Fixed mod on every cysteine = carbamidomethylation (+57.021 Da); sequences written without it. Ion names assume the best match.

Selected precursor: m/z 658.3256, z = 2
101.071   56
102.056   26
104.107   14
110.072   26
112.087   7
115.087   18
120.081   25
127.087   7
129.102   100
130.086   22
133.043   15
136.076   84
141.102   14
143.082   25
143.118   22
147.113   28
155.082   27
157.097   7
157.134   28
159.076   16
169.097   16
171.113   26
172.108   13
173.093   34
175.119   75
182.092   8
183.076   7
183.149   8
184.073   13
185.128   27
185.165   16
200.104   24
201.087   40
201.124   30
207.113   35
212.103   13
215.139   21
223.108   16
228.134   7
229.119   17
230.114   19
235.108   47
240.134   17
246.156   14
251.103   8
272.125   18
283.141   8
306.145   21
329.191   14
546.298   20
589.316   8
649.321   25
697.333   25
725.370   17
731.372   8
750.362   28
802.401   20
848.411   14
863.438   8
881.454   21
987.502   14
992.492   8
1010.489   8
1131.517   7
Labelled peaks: 102.056 [imm E], 112.087 [imm R-NH3], 157.134 [a(2)], 175.119 [y(1)], 185.128 [b(2)], 246.156 [y(2)], 649.321 [precursor-H2O(2+)], 731.372 [y(7)], 802.401 [y(8)], 1131.517 [y(11)]
Hits:
  LAAEEADVAAEAR [medium]
  TGFFNEKCKGK [very low]

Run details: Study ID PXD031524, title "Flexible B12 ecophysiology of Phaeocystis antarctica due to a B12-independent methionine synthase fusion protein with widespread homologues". The sample comes from Phaeocystis antarctica. The peptides result from digestion with trypsin. The instrument was Q Exactive.